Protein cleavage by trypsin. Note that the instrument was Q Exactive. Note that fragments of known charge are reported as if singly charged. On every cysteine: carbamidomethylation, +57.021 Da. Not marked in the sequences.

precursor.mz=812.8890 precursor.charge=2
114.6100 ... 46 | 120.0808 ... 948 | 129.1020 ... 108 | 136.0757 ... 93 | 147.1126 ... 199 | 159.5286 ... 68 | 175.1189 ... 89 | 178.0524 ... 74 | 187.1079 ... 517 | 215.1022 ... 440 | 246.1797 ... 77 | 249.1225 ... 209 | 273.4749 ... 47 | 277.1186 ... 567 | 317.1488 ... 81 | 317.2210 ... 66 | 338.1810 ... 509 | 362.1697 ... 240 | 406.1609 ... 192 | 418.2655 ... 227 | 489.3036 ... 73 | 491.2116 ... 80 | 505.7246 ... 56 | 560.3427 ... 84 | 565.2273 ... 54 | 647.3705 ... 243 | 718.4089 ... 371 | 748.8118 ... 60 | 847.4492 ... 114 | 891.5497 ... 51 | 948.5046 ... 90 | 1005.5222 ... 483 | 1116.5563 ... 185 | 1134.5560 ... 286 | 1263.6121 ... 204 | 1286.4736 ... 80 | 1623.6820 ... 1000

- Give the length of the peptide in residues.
  The peptide has 16 residues.

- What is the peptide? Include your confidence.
  DVFEEGTEASAATAVK
Probability correct: 99%
Alternative assignments: none

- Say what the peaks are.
  120.0808 [immonium F] | 129.1020 [y1-H2O] | 147.1126 [y1] | 187.1079 [a2] | 215.1022 [b2] | 246.1797 [y2] | 249.1225 [internal FE-CO] | 277.1186 [internal FE] | 317.2210 [y3] | 362.1697 [b3] | 406.1609 [internal FEE] | 418.2655 [y4] | 489.3036 [y5] | 491.2116 [b4] | 560.3427 [y6] | 647.3705 [y7] | 718.4089 [y8] | 847.4492 [y9] | 948.5046 [y10] | 1005.5222 [y11] | 1116.5563 [y12-H2O] | 1134.5560 [y12] | 1263.6121 [y13]

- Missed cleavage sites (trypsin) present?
  No.

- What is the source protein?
  Alpha-1-antichymotrypsin (SERPINA3, P01011), residues 364 to 379.

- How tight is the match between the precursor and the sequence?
  Compared with the calculated m/z (812.8887), the error amounts to +0.4 ppm.

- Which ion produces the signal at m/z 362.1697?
  At m/z 362.1697: b3, corresponding to the first 3 residues (DVF), charge 1+.